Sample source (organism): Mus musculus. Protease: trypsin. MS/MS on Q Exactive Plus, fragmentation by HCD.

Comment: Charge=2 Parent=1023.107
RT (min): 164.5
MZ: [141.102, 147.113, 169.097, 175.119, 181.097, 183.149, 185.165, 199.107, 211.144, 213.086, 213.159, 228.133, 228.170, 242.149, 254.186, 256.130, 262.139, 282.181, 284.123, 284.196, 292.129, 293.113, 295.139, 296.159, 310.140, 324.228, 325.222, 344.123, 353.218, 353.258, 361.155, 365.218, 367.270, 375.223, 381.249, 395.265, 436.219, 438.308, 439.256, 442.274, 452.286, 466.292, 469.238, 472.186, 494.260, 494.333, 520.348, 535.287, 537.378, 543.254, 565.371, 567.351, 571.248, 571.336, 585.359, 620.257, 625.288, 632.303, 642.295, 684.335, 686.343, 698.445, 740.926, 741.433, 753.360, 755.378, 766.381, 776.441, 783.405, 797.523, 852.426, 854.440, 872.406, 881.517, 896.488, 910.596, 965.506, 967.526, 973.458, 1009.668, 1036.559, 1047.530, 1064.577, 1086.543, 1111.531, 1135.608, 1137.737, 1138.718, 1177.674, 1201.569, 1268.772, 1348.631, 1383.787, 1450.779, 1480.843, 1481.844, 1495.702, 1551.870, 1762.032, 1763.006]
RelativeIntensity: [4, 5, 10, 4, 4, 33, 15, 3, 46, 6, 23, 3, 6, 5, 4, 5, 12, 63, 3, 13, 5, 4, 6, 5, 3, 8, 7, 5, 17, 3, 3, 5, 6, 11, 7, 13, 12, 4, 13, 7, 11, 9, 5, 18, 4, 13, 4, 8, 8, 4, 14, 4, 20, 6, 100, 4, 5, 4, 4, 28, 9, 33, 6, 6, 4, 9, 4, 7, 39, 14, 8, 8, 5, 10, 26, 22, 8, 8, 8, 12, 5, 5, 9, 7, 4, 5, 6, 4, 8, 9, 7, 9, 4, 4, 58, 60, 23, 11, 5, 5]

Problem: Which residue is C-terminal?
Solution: It is lysine (K).

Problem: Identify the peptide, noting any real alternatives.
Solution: LVAPLAPDMQVLVIPLLDK 99%

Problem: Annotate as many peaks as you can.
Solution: 147.113 = y1, 262.139 = y2, 375.223 = y3, 585.359 = y5, 698.445 = y6, 910.596 = y8, 1009.668 = y9, 1268.772 = y11, 1383.787 = y12, 1480.843 = y13, 740.926 = y13^2+, 1551.870 = y14, 776.441 = y14^2+, 1762.032 = y16, 881.517 = y16^2+, 213.159 = b2, 284.196 = b3, 381.249 = b4, 494.333 = b5, 565.371 = b6, 1036.559 = b10, 1135.608 = b11, 567.351 = y5-H2O, 185.165 = a2, 537.378 = a6, 282.181 = internal-APL, 284.123 = internal-APD, 324.228 = internal-IPL, 353.218 = internal-APLA, 439.256 = internal-PLLD, 472.186 = internal-PDMQ, 494.260 = internal-PLAPD, 684.335 = internal-PDMQVL, 741.433 = y13^2+ 13C, 1481.844 = y13 13C

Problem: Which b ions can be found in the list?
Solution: b2, b3, b4, b5, b6, b10 and b11.